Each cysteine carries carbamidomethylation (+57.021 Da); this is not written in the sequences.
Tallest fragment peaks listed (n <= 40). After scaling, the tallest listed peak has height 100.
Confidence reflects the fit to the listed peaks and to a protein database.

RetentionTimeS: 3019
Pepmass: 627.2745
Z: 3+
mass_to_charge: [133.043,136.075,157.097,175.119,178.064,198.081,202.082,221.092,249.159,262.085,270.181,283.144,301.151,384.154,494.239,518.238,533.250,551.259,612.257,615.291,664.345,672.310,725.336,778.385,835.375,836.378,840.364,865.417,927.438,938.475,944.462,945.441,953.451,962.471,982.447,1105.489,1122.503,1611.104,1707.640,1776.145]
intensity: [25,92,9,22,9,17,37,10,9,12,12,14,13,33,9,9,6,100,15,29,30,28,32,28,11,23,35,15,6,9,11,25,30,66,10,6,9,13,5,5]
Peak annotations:
175.119: y1 +R
494.239: y4 +TSM
551.259: y5 +G
664.345: y6 +L
778.385: y7 +N
865.417: y8 +S
962.471: y9 +P
1122.503: y10 +C
221.092: b2 +YG
384.154: b3 +Y
533.250: y5-H2O
944.462: y9-H2O
945.441: y9-NH3
202.082: internal SN
262.085: internal TC
133.043: C(cam) immonium
136.075: Y immonium
Sequences that fit:
#1 YGYITCCPSNLGTSMR 99%
Modified residues: only the fixed ones | Elemental formula: C78H122N22O26S3 | Precursor error: -2.4 ppm | Cleavages seen: 10 of 15 | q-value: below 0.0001 | Precursor neutral mass: 1878.802 Da | Residues whose order the peaks leave open: Y1-G2, I4-C6, T13-M15
Looks chimeric with: GVLFYGPPGCGK [z=2] - b2 157.097, b3 270.181, y5 518.238, y6 615.291, y7 672.310, y8 835.375, y9 982.447

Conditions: Taxon: Schistosoma mansoni. Sample conditions: material: esophageal fragment of adult worm; time: adult, 45 days after mouse infection. For digestion, trypsin was used. The experiment used Q Exactive HF as its mass spectrometer.